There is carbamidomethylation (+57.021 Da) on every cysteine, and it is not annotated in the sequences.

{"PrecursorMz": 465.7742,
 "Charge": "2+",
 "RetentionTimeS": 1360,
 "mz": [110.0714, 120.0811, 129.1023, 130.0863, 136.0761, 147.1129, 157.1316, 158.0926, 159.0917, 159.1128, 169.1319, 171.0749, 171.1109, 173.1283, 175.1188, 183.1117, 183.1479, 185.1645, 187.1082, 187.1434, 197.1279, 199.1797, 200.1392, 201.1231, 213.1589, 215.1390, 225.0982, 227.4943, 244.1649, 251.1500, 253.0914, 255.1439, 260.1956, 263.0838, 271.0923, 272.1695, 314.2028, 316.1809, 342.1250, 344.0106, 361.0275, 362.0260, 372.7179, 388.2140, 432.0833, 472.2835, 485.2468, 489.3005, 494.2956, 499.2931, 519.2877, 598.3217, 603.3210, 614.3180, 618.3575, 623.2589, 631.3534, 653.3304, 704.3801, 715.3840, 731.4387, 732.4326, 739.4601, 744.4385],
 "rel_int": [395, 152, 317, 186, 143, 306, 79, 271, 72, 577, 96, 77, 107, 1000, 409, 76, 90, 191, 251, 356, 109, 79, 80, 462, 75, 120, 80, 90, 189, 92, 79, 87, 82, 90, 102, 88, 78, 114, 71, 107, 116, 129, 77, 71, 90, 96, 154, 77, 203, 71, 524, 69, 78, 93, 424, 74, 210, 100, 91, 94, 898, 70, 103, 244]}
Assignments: [(159.1128, "a2"), (110.0714, "immonium H"), (129.1023, "y1-H2O"), (147.1129, "y1"), (187.1082, "b2"), (744.4385, "y6"), (631.3534, "y5"), (494.2956, "y4"), (130.0863, "y1-NH3"), (485.2468, "int(IHSF)"), (120.0811, "immonium F"), (316.1809, "y5++"), (260.1956, "y2"), (372.7179, "y6++")]
Putative peptide: SVIHSFIK
Certainty: confident, 98%
Error: +0.4 ppm
Protein match: Uncharacterized protein (IFI16, A0A3Q1MUY5)
Position in protein: 448-455
Precursor neutral mass: 929.534 Da
Residues the ladder does not order: S1-V2, S5-F6

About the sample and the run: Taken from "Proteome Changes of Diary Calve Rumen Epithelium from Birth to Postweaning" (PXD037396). Taxonomy: Bos taurus. Conditions of this sample: strain: Holstein; material: rumen epithelium. Proteins were subjected to digestion with trypsin. Instrument and fragmentation method: Q Exactive HF, HCD.